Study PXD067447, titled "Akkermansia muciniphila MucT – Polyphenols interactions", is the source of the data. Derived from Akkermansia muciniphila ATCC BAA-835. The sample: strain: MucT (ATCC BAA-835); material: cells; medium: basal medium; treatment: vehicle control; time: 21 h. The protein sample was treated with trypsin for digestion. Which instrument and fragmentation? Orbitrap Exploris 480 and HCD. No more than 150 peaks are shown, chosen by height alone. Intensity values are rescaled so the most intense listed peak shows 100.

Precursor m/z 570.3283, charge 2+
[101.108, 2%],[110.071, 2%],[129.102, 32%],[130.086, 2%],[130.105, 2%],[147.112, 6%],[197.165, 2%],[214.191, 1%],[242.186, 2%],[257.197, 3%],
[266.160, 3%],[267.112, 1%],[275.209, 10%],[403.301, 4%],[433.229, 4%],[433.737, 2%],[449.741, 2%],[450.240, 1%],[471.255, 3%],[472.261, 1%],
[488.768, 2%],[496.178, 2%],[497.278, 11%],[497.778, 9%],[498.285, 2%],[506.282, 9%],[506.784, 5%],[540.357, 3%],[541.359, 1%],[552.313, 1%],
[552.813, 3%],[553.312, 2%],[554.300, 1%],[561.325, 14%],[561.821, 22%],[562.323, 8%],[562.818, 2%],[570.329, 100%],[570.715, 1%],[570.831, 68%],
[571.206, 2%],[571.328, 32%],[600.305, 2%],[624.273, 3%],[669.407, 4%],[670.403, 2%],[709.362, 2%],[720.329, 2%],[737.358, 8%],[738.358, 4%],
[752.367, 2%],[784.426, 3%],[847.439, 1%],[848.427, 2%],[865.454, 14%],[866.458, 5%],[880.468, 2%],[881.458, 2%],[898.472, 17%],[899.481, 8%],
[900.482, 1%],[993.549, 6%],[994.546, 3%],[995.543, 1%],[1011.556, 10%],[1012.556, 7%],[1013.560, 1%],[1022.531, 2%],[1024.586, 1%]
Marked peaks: 101.11 [a1]; 110.07 [Imm-H]; 129.10 [y1-H2O]; 130.09 [y1-NH3]; 130.11 [y1-H2O isotope]; 147.11 [y1]; 214.19 [a2]; 242.19 [b2]; 257.20 [y2-H2O]; 266.16 [internal HK]; 275.21 [y2]; 403.30 [y3]; 433.23 [b7++]; 449.74 [y7++]; 450.24 [y7++ isotope]; 471.26 [b4]; 472.26 [b4 isotope]; 488.77 [b8-NH3++]; 496.18 [internal NDEH]; 497.28 [b8++]; 497.78 [b8++ isotope]; 506.28 [y8++]; 506.78 [y8++ isotope]; 540.36 [y4]; 541.36 [y4 isotope]; 561.33 [p-H2O++]; 561.82 [p-NH3++]; 562.32 [p-NH3++ isotope]; 570.33 [p++]; 570.83 [p++ isotope]; 571.33 [p++ 2nd isotope]; 600.31 [b5]; 669.41 [y5]; 709.36 [a6]; 720.33 [b6-NH3]; 737.36 [b6]; 738.36 [b6 isotope]; 784.43 [y6]; 847.44 [b7-H2O]; 848.43 [b7-NH3]; 865.45 [b7]; 866.46 [b7 isotope]; 880.47 [y7-H2O]; 881.46 [y7-NH3]; 898.47 [y7]; 899.48 [y7 isotope]; 900.48 [y7 2nd isotope]; 993.55 [b8]; 994.55 [b8 isotope]; 995.54 [b8 2nd isotope]; 1011.56 [y8]; 1012.56 [y8 isotope]; 1013.56 [y8 2nd isotope]
Proposed sequence: KINDEHKKK
Probability correct: 0.99
Calculated mass: 1138.6459 Da
Precursor error: -3.3 ppm
Explained intensity: 94%
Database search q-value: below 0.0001
Species: Akkermansia muciniphila
Measured neutral mass: 1138.642 Da